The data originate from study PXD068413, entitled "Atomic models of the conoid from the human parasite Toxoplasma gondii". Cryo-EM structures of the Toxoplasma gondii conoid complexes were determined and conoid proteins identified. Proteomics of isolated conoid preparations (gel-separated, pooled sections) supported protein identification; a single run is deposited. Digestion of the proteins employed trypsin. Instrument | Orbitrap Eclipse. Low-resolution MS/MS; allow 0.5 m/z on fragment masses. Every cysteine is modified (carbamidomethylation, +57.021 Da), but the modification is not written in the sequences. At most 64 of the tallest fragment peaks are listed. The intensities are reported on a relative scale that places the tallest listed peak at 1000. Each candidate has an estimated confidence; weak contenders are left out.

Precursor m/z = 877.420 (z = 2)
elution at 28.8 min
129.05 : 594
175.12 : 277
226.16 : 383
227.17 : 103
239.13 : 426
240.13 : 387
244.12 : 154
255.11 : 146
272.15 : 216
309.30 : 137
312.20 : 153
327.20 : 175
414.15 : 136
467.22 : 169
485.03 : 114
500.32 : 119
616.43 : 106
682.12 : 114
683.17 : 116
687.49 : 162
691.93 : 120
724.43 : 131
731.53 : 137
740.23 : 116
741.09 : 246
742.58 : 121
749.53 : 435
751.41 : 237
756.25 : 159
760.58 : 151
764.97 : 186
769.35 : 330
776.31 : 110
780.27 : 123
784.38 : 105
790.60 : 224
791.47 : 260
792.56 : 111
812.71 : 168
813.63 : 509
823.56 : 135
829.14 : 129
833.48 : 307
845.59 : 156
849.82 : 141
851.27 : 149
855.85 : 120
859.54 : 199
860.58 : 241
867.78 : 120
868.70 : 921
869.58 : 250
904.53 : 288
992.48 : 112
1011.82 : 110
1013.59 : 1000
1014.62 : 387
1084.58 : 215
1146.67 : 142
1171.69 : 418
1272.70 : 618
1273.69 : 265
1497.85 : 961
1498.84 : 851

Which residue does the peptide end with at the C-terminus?
Arginine, written R.

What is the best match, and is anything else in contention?
QKPQTSAPFSCSYPR
Confidence: very strong, 99%
Competing matches: n/a

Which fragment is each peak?
175.12  y1
239.13  b2-H2O
272.15  y2
682.12  y5
724.43  b7-NH3
749.53  y13++
751.41  y6-H2O
769.35  y6
790.60  b14++
813.63  y14++
868.70  p-H2O++
1013.59  y8
1014.62  y8 isotope
1084.58  y9
1171.69  y10
1272.70  y11
1273.69  y11 isotope
1497.85  y13
1498.84  y13 isotope

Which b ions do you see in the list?
b14.

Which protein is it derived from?
Myosin J (TGME49_257470, A0A125YHI7), residues 2061 to 2075.